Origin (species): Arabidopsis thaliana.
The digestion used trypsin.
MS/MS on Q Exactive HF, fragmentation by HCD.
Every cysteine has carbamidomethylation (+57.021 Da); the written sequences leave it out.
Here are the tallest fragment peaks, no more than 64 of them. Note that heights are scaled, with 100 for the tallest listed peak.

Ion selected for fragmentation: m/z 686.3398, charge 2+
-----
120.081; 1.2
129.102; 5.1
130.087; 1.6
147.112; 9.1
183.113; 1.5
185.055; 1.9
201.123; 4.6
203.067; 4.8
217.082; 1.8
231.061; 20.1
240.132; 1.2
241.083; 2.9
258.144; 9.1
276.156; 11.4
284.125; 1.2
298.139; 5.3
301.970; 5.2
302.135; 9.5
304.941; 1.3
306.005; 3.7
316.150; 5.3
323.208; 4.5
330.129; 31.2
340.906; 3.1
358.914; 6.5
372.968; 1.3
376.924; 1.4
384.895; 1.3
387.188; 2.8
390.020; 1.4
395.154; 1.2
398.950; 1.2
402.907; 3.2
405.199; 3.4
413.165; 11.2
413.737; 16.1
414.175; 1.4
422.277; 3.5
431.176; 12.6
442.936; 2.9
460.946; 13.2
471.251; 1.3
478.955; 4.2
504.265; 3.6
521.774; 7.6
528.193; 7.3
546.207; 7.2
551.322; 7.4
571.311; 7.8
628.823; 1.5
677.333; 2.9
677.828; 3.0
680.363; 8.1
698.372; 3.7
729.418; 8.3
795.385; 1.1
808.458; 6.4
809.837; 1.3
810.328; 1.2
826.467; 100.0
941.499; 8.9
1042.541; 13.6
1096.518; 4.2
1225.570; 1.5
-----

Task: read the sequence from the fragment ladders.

Neutral precursor mass: 1370.665 Da, from m/z 686.3398 at charge 2+.

From the C-terminus, the y series, with water plus one proton (19.018) as its origin:
y1 147.112: +128.094 = K
y2 276.156: +129.044 = E
y3 405.199: +129.043 = E
y4 504.265: +99.066 = V
y6 729.418: +225.153 = a mass that would fit K + P
y7 826.467: +97.049 = P
y8 941.499: +115.032 = D
y9 1042.541: +101.042 = T
Beyond the last y ion, up to the whole peptide (MH+): 329.13 = an unassigned stretch

From a start of one proton (1.007), the b ions read from the N-terminal end:
b2 231.061: +230.054 = a mass that would fit D + D
b3 330.129: +99.068 = V
b4 431.176: +101.047 = T
b5 546.207: +115.031 = D
b(n) 1096.518: +550.311 = an unassigned stretch
b(n) 1225.570: +129.052 = E
Step from the final b ion to the whole peptide (MH+ - H2O): 128.09 = K

Putting the steps together: [230.054]VTDP[225.153]VEEK. This is not a full sequence.

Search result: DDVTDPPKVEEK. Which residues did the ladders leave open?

- DD: calculated 230.054, observed 230.054
- PK: calculated 225.148, observed 225.153
The peptide's calculated mass is 1370.657 Da.

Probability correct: 0.99
Assignments: {"y1": 147.112, "y2": 276.156, "y3": 405.199, "y4": 504.265, "y6": 729.418, "y7": 826.467, "y7^2": 413.737, "y8": 941.499, "y8^2": 471.251, "y9": 1042.541, "y9^2": 521.774, "y10^2": 571.311, "y11^2": 628.823, "b2": 231.061, "b3": 330.129, "b4": 431.176, "b5": 546.207, "b10": 1096.518, "b11": 1225.570, "y1-H2O": 129.102, "y1-NH3": 130.087, "y2-H2O": 258.144, "y3-H2O": 387.188, "y7-H2O": 808.458, "b4-H2O": 413.165, "b5-H2O": 528.193, "a2": 203.067, "a3": 302.135, "p-H2O^2": 677.333, "p-NH3^2": 677.828, "internal-VT-H2O": 183.113, "internal-VT": 201.123, "internal-TD": 217.082, "internal-DVT-H2O": 298.139, "internal-DVT": 316.150, "internal-PPK": 323.208, "internal-PPKV": 422.277, "internal-PPKVE": 551.322, "internal-PPKVEE": 680.363}